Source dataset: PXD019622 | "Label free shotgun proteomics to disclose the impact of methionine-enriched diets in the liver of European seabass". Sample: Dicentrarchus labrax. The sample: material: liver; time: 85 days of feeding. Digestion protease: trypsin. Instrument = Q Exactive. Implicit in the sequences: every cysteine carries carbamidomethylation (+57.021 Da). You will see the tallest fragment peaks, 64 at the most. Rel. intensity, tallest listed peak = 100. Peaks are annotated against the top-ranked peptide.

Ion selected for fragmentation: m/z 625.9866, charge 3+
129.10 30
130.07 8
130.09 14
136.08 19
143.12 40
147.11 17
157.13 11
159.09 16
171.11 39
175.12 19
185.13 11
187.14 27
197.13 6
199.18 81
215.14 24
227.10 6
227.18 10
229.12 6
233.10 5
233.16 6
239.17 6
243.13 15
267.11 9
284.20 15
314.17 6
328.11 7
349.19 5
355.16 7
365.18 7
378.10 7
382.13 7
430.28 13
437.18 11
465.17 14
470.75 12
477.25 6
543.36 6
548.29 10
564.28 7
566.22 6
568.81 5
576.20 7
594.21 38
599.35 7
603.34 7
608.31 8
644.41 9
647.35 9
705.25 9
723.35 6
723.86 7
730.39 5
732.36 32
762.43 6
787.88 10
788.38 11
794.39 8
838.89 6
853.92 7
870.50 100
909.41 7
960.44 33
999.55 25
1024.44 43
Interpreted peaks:
175.12  y1 +R
430.28  y4 +AAI
543.36  y5 +L
644.41  y6 +T
870.50  y8 +PE
999.55  y9 +E
568.81  y10 2+ +H
732.36  y13 2+ +PDD
171.11  b2 +VA
284.20  b3 +L
723.35  y13-H2O 2+
787.88  y14-H2O 2+
143.12  a2
314.17  int ALE
328.11  int PDD
382.13  int DHE
465.17  int PDDH
594.21  int PDDHE
723.86  y13-H2O 2+ M+1
788.38  y14-H2O 2+ M+1
Candidate: VALEPDDHEPETLAAIR (confidence 99%)
Modifications: none; Explained intensity: 42%; Protein match: CCA tRNA nucleotidyltransferase 1, mitochondrial (trnt1, A0A8P4K1F3); Position in protein: 211-227; Organism: Dicentrarchus labrax; Order not fixed by the main ion series: V1-A2, P5-D7, P10-E11, A14-I16